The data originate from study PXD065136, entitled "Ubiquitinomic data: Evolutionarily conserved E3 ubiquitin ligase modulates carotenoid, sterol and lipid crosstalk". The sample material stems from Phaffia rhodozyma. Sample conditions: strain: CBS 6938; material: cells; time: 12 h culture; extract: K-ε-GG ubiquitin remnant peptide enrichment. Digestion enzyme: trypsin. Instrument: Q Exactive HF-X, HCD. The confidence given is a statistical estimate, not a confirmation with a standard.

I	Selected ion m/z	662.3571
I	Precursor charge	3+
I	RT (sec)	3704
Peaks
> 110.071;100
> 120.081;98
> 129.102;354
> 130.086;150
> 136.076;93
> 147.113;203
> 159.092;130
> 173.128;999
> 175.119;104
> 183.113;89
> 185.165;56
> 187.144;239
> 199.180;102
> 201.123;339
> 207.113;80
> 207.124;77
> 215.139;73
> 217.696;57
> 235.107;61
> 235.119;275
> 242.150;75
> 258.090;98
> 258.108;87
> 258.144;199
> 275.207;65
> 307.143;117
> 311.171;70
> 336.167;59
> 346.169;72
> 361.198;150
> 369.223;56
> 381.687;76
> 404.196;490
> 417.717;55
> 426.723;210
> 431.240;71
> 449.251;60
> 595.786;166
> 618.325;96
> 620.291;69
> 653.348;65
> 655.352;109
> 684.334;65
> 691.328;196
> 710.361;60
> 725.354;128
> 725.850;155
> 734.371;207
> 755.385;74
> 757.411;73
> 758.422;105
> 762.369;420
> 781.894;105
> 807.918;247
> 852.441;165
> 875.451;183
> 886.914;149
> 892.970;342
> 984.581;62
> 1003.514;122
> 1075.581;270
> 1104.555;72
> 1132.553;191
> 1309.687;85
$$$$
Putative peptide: TVGLFSAPHPITC(cam)TEVKK - 0.90
Molecular formula: C89H145N23O26S; Cleavages seen: 7 of 17; Protein match: glutamine--tRNA ligase (A0A0F7SI40); Organism: Phaffia rhodozyma; Neutral mass: 1984.049 Da
Peaks accounted for:
m/z 110.071: Imm-H
m/z 120.081: Imm-F
m/z 129.102: y1-H2O
m/z 130.086: y1-NH3
m/z 147.113: y1
m/z 173.128: a2
m/z 183.113: b2-H2O
m/z 201.123: b2
m/z 258.144: b3
m/z 275.207: y2
m/z 449.251: int. HPIT
m/z 655.352: y11++
m/z 807.918: y14++
m/z 892.970: y16++
m/z 1075.581: y9
m/z 1309.687: y11
Probably mixed in: RGYWGAALQEPHTIPC(cam)K, charge 3, m/z 662.00; its peaks: y2 307.143, y3 404.196, y5 618.325, b5 620.291, b6 691.328, y6 755.385, b7 762.369, y7 852.441, b8 875.451, b9 1003.514, b10 1132.553